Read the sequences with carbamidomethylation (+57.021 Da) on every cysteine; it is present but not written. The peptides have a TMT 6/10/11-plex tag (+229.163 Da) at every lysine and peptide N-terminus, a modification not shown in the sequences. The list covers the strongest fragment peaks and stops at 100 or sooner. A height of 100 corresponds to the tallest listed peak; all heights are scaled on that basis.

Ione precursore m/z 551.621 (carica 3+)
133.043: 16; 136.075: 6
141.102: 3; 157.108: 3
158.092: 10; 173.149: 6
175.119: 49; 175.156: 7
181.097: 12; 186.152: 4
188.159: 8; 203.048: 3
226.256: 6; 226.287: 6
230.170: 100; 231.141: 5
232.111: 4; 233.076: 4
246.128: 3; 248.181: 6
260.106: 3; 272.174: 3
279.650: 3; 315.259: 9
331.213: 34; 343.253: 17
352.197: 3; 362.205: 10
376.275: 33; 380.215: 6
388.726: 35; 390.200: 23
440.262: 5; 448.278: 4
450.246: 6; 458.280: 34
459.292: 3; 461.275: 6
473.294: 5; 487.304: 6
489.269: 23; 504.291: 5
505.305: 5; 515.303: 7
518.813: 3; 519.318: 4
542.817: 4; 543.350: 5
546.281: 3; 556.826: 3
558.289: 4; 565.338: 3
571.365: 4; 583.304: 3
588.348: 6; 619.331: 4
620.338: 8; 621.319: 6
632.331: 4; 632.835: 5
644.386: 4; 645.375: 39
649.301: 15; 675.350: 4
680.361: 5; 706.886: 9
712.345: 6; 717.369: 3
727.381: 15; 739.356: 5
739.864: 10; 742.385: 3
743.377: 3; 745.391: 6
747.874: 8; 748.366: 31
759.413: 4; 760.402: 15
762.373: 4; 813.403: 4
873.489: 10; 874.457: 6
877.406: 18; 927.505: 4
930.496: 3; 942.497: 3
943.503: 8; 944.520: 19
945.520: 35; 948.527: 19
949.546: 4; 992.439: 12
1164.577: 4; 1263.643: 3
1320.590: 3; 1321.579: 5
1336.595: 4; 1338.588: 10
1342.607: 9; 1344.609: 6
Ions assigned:
y_1 +R	175.119
y_3++ +KE	331.213
y_4++ +D	388.726
y_7 +CLD	1164.577
y_8 +V	1263.643
y_8++	632.331
b_1 +C	390.200
b_2 +V	489.269
b_3 +C	649.301
b_4 +L	762.373
b_5 +D	877.406
b_6 +D	992.439
b_7++ +K	675.350
b_8++ +E	739.864
y_1-H2O	157.108
y_1-NH3	158.092
y_3-NH3	644.386
y_4-NH3	759.413
y_4-NH3++	380.215
a_1	362.205
a_2	461.275
imm(C(cam))	133.043
intact tag	230.170
y_8++ M+1	632.835
Likeliest peptide: CVCLDDKER, very high, 99%
Calculated monoisotopic mass: 1651.8428 Da | Intensity explained: 40% | Bonds covered: 8 of 8 | From protein: eIF-2-alpha kinase GCN2 (EIF2AK4, Q9P2K8) | Position in protein: 519-527 | Taxon: Homo sapiens | Measured neutral mass: 1651.841 Da | Residues whose order the peaks leave open: none

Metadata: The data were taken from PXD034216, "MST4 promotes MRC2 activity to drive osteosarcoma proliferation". Material from Homo sapiens was analysed. Experimental condition: strain: SaOS-2; material: osteosarcoma cells; tmt mix: MST4 overexpression and empty vector control, three replicates each. Digestion enzyme: trypsin. These are HCD spectra acquired on Orbitrap Fusion.